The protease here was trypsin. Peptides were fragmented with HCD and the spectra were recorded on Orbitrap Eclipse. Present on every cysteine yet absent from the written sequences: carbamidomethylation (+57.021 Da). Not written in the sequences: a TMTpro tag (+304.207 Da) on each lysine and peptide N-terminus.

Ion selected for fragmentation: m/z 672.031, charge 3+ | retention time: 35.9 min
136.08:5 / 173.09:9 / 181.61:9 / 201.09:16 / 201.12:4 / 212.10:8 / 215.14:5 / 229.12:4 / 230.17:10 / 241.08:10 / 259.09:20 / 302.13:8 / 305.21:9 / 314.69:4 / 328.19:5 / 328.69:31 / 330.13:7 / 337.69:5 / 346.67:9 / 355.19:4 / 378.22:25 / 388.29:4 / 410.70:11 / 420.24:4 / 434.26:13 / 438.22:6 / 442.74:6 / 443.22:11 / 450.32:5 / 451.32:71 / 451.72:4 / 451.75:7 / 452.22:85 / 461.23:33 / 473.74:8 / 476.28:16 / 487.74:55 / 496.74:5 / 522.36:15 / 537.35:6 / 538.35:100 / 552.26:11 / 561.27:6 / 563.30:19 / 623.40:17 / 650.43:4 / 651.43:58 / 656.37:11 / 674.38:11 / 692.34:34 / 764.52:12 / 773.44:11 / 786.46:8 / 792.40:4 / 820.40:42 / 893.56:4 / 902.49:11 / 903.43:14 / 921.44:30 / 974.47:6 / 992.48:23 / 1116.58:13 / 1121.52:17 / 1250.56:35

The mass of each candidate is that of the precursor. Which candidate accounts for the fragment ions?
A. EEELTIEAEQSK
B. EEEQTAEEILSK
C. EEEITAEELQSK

Which one? B, EEEQTAEEILSK. Matched ions (b and y): 5 for A, 13 for B and 5 for C.

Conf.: confident, 99%
Explained peaks: y1 at 451.32, y2 at 538.35, y3 at 651.43, y4 at 764.52, y5 at 893.56, b1 at 434.26, b2 at 563.30, b3 at 692.34, b4 at 820.40, b5 at 921.44, b6 at 992.48, b7 at 1121.52, b8 at 1250.56, b5-H2O at 903.43, b6-H2O at 974.47, a4 at 792.40, internal-TA at 173.09, internal-AE at 201.09, internal-LS at 201.12, internal-EE-H2O at 241.08, internal-EE at 259.09, internal-TAE at 302.13, internal-AEE at 330.13, internal-AEEI at 443.22, whole tag at 305.21